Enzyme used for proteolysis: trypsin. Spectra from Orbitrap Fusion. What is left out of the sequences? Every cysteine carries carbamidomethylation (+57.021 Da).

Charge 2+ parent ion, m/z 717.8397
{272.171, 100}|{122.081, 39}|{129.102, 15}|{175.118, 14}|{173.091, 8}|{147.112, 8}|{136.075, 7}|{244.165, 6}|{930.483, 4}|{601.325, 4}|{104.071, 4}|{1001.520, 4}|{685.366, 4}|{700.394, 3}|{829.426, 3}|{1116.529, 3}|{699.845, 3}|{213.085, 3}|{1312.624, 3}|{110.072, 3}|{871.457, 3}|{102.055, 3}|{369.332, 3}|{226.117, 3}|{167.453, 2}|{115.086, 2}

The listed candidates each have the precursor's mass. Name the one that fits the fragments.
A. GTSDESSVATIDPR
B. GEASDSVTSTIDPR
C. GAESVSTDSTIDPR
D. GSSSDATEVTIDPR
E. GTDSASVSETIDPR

Pick D, GSSSDATEVTIDPR. Matched b and y ions per candidate: 3 for A, 3 for B, 3 for C, 7 for D and 3 for E.

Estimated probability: 99%
Identified fragments:
mz,ion
175.118,y1
272.171,y2
601.325,y5
700.394,y6
829.426,y7
930.483,y8
1001.520,y9
1116.529,y10
173.091,internal AT
213.085,internal DP
102.055,immonium E